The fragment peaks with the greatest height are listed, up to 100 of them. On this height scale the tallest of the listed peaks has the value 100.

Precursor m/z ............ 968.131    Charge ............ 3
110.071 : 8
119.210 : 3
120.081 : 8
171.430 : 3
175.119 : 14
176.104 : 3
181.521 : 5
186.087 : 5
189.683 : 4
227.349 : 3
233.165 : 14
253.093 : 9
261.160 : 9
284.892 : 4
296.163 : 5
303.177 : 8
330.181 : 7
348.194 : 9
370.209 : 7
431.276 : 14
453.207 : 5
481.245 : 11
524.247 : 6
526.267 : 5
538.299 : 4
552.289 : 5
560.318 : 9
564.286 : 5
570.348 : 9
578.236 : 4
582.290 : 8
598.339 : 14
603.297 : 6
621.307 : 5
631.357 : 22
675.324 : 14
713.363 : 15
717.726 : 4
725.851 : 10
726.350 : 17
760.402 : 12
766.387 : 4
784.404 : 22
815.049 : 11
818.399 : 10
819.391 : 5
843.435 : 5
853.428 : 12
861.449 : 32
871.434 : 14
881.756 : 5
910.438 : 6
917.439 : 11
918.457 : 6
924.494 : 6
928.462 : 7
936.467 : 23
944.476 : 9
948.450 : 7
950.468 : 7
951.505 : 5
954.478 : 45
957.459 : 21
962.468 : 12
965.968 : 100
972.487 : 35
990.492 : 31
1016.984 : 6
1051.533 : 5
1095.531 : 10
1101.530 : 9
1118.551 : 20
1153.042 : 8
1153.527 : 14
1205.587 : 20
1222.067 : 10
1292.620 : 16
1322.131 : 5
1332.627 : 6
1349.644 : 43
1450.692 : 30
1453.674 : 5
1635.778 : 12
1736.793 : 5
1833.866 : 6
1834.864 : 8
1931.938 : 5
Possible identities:
- FLSLHDASTPPTGQTGSSQETEAEKQR, firm
Modifications: none; Elemental formula: C121H192N36O47; Bond coverage: 23 of 26
Labelled peaks:
mz,ion
110.071,H immonium
120.081,F immonium
175.119,y(1)
186.087,GQ internal
233.165,a(2)
253.093,HD internal
261.160,b(2)
296.163,TPP internal
303.177,y(2)
330.181,b(3)-18
348.194,b(3)
431.276,y(3)
481.245,PPTGQ internal
526.267,b(10)-18^2
560.318,y(4)
570.348,a(5)
582.290,PPTGQT internal
598.339,b(5)
603.297,y(10)^2
631.357,y(5)
675.324,y(12)^2
713.363,b(6)
725.851,y(13)^2
726.350,y(13)^2 isotope
760.402,y(6)
766.387,b(7)-18
784.404,b(7)
818.399,y(15)^2
843.435,y(7)-18
853.428,b(8)-18
861.449,y(7)
871.434,b(8)
917.439,y(17)^2
948.450,b(19)-17^2
954.478,b(9)-18
957.459,y(18)-17^2
962.468,prec-17^3
965.968,y(18)^2
972.487,b(9)
990.492,y(8)
1051.533,b(10)-18
1095.531,y(21)^2
1101.530,y(9)-17
1118.551,y(9)
1153.042,y(22)^2
1205.587,y(10)
1292.620,y(11)
1332.627,y(12)-17
1349.644,y(12)
1450.692,y(13)
1635.778,y(15)
1736.793,y(16)
1833.866,y(17)
1834.864,y(17) isotope

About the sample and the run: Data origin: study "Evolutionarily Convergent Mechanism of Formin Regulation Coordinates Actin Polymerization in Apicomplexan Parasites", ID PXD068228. Sample species: Toxoplasma gondii ME49. The study asks how formin 1 (FRM1) in Toxoplasma gondii is positioned at the parasite apex and regulated during the switch from intracellular replication to motility. Proteins bound to beads, likely co-purifying with FRM1, were identified by mass spectrometry; this revealed a complex with a protein methyltransferase. Experimental condition: strain: ME49; extract: in-gel tryptic digest. Digestion: trypsin. MS/MS acquired on Orbitrap Eclipse.